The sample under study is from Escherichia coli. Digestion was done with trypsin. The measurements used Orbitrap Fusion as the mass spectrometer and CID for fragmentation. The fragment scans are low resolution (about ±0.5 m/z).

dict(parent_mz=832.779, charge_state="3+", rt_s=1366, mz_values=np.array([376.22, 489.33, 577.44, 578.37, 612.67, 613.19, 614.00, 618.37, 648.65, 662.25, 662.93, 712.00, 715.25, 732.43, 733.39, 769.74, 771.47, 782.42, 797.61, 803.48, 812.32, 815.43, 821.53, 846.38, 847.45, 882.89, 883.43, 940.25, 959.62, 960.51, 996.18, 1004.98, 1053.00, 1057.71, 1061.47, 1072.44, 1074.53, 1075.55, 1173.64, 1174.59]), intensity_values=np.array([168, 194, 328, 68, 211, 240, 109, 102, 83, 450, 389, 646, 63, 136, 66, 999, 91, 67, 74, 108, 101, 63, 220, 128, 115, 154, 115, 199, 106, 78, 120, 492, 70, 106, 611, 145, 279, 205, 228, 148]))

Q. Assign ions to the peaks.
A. 376.22 (y1) | 489.33 (y2) | 577.44 (b9++) | 613.19 (b10++) | 618.37 (y3) | 662.25 (b11++) | 712.00 (b12++) | 715.25 (y4-NH3) | 732.43 (y4) | 733.39 (y4 isotope) | 769.74 (b13++) | 782.42 (b5) | 846.38 (y5) | 882.89 (b15++) | 940.25 (b16++) | 959.62 (y6) | 960.51 (y6 isotope) | 1004.98 (b17++) | 1061.47 (b18++) | 1074.53 (y7) | 1075.55 (y7 isotope) | 1173.64 (y8) | 1174.59 (y8 isotope)

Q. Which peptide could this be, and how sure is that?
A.
1. (tmt)-SEQHAQGADAVVDLNNELK(tmt)	0.99